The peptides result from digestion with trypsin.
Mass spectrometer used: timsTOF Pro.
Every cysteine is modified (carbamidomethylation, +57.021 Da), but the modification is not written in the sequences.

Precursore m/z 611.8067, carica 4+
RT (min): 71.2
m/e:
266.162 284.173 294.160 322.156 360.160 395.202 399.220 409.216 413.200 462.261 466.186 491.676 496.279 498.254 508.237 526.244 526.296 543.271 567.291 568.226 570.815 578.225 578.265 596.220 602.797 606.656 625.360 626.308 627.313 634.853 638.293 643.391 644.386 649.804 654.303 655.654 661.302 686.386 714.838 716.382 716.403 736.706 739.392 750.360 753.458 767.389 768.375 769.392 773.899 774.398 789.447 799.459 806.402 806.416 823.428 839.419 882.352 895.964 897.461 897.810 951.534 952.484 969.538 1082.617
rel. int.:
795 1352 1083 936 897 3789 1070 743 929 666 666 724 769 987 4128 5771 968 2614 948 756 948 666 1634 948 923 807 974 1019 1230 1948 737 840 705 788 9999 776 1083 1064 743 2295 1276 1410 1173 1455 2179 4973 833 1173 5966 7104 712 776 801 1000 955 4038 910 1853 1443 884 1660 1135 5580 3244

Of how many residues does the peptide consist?
20 residues long.

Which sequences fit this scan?
HVGTMQLMDYWLTDKDLIHK (99%)

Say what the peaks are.
654.303 = b6, 774.398 = y12 2+ 13C, 773.899 = y12 2+, 526.244 = b5, 969.538 = y8, 767.389 = b7, 508.237 = b5-H2O, 839.419 = y13 2+, 395.202 = b4, 1082.617 = y9, 716.382 = y11 2+, 753.458 = y6, 634.853 = y10 2+, 895.964 = y14 2+, 951.534 = y8-H2O, 578.265 = int. DYWL, 750.360 = b7-NH3, 736.706 = y18 3+, 284.173 = y2, 739.392 = a7, 294.160 = b3, 626.308 = a6, 625.360 = y5, 596.220 = int. MDYW, 360.160 = int. LMD, 266.162 = a3

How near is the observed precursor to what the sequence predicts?
The m/z calculates to 611.8080, so the error is -2.1 ppm.